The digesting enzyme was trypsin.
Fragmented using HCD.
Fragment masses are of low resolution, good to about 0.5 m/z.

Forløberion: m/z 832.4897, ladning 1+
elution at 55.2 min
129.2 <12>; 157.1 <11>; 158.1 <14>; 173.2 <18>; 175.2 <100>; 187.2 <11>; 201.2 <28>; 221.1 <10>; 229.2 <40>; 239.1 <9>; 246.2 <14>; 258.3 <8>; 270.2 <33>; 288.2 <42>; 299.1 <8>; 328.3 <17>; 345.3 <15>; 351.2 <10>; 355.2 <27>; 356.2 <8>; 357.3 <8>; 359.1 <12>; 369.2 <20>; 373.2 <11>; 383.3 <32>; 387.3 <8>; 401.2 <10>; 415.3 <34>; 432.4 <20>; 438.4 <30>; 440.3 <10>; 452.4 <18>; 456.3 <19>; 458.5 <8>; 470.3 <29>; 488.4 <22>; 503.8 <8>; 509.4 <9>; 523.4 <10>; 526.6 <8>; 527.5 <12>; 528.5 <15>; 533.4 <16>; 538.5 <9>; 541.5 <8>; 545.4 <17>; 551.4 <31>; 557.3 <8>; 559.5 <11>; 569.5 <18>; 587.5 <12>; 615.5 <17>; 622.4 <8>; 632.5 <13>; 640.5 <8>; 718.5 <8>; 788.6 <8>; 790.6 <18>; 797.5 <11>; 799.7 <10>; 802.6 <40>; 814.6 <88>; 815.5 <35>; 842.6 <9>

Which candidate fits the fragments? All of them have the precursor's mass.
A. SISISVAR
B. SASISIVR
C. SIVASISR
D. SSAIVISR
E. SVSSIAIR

The answer is SISISVAR, option A.

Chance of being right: 0.99
Marked peaks:
157.1,y1-H2O
158.1,y1-NH3
173.2,a2
175.2,y1
201.2,b2
229.2,y2-NH3
246.2,y2
270.2,b3-H2O
288.2,b3
328.3,y3-NH3
345.3,y3
383.3,b4-H2O
401.2,b4
415.3,y4-NH3
432.4,y4
470.3,b5-H2O
488.4,b5
545.4,y5
569.5,b6-H2O
587.5,b6
615.5,y6-NH3
632.5,y6
640.5,b7-H2O
814.6,p-H2O